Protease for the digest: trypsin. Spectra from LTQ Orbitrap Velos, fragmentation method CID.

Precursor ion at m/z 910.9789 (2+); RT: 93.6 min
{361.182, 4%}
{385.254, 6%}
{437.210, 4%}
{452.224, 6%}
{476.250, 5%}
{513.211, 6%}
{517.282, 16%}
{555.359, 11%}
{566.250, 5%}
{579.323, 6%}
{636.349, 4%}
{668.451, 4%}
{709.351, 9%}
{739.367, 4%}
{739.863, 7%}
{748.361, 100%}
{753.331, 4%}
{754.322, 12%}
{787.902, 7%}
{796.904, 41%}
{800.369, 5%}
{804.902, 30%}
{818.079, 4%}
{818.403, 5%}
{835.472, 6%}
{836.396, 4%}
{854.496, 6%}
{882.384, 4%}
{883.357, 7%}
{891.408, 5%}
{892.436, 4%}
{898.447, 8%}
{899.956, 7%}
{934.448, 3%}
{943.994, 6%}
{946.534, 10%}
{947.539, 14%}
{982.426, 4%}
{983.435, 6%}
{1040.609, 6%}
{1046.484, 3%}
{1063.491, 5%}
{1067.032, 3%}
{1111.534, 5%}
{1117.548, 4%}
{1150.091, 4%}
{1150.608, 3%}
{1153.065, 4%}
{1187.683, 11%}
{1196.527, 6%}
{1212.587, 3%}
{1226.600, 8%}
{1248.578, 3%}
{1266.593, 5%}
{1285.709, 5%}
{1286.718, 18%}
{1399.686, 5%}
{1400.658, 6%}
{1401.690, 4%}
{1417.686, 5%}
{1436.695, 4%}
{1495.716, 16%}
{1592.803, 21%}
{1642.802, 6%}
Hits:
- YGNEAVFSVDALGLRPL, 60%
Observed mass: 1819.943 Da
Explained peaks:
796.90 b15^2
1592.80 b15
1187.68 y11
555.36 y5
787.90 b15-H2O^2
854.50 y8
1040.61 y10
385.25 y3
1266.59 b12
668.45 y6
1436.70 b14
1248.58 b12-H2O